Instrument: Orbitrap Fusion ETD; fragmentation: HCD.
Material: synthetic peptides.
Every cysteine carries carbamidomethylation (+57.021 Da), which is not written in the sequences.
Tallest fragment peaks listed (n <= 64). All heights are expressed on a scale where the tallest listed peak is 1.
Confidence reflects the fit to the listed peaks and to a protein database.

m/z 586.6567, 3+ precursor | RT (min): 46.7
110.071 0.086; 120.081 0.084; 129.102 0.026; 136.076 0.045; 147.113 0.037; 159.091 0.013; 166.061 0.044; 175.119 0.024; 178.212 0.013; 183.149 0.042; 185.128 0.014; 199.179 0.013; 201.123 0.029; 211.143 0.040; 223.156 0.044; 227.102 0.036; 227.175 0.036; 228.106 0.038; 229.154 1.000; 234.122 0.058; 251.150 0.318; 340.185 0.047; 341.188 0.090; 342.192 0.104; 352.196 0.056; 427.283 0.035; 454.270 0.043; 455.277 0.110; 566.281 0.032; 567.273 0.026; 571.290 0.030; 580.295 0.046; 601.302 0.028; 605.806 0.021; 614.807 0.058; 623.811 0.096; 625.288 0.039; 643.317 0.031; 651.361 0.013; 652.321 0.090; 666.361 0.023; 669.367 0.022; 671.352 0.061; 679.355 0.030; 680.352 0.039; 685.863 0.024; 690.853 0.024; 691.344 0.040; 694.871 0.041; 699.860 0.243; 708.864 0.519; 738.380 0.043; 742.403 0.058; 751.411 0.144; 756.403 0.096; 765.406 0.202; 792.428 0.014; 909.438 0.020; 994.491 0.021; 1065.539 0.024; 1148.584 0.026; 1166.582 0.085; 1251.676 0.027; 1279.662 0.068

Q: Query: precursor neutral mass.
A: Using (m/z − 1.00728) × 3, the mass is 1756.948 Da.

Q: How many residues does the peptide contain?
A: The peptide has 17 residues.

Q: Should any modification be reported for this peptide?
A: No, nothing to report.

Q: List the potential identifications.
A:
1. LHTASDLLGNHSLGLPL [99%]

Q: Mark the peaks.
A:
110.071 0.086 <immonium H>; 120.081 0.084 <?>; 129.102 0.026 <?>; 136.076 0.045 <?>; 147.113 0.037 <?>; 159.091 0.013 <?>; 166.061 0.044 <?>; 175.119 0.024 <?>; 178.212 0.013 <?>; 183.149 0.042 <?>; 185.128 0.014 <?>; 199.179 0.013 <LL-CO internal>; 201.123 0.029 <SL internal>; 211.143 0.040 <y2-H2O>; 223.156 0.044 <a2>; 227.102 0.036 <?>; 227.175 0.036 <LL internal>; 228.106 0.038 <?>; 229.154 1.000 <y2>; 234.122 0.058 <?>; 251.150 0.318 <b2>; 340.185 0.047 <?>; 341.188 0.090 <?>; 342.192 0.104 <?>; 352.196 0.056 <b3>; 427.283 0.035 <?>; 454.270 0.043 <?>; 455.277 0.110 <?>; 566.281 0.032 <?>; 567.273 0.026 <?>; 571.290 0.030 <b11-H2O++>; 580.295 0.046 <b11++>; 601.302 0.028 <?>; 605.806 0.021 <?>; 614.807 0.058 <b12-H2O++>; 623.811 0.096 <b12++>; 625.288 0.039 <b6>; 643.317 0.031 <?>; 651.361 0.013 <?>; 652.321 0.090 <?>; 666.361 0.023 <?>; 669.367 0.022 <?>; 671.352 0.061 <b13-H2O++>; 679.355 0.030 <?>; 680.352 0.039 <b13++>; 685.863 0.024 <?>; 690.853 0.024 <?>; 691.344 0.040 <?>; 694.871 0.041 <?>; 699.860 0.243 <b14-H2O++>; 708.864 0.519 <b14++>; 738.380 0.043 <b7>; 742.403 0.058 <?>; 751.411 0.144 <?>; 756.403 0.096 <b15-H2O++>; 765.406 0.202 <b15++>; 792.428 0.014 <?>; 909.438 0.020 <?>; 994.491 0.021 <?>; 1065.539 0.024 <?>; 1148.584 0.026 <?>; 1166.582 0.085 <?>; 1251.676 0.027 <?>; 1279.662 0.068 <?>

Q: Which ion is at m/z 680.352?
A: Peak at m/z 680.352, assigned b13++: the first 13 residues (LHTASDLLGNHSL), charge 2+.

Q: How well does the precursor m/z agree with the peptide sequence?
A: Calc. m/z 586.6563, error +0.6 ppm.

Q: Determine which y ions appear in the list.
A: y2.

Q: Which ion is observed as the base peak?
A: The ion y2 gives the peak at m/z 229.154; it corresponds to the last 2 residues (PL), charge 1+.